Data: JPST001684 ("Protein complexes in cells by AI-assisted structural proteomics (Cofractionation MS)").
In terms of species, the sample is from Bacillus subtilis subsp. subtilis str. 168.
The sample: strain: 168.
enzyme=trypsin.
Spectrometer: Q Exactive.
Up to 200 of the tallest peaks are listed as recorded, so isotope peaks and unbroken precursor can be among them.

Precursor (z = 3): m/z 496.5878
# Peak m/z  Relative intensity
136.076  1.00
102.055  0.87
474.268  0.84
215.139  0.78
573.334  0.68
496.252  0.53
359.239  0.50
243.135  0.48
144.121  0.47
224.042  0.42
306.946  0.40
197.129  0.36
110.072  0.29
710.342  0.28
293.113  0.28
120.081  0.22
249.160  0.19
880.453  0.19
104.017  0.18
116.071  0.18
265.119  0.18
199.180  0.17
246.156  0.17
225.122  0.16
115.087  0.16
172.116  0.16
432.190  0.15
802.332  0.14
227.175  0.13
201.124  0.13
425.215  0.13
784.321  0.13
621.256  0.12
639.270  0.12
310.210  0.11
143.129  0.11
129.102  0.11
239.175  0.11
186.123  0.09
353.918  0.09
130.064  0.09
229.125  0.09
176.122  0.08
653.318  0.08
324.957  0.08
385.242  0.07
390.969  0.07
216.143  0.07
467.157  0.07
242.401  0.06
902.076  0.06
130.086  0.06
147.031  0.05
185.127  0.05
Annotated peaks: 246.156 = y2 +AR, 359.239 = y3 +L, 474.268 = y4 +D, 573.334 = y5 +V, 639.270 = b6, 802.332 = b7 +Y, 229.125 = y2-NH3, 621.256 = b6-H2O, 784.321 = b7-H2O, 201.124 = a2, 110.072 = imm H, 136.076 = imm Y
Candidates:
1) IDDHASYIVDLAR (0.99)
Chemical formula: C65H102N18O22; Monoisotopic mass: 1486.7416 Da; Error: -0.0 ppm; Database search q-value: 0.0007; Precursor neutral mass: 1486.742 Da; Order not shown by the fragments: I1-S6, A12-R13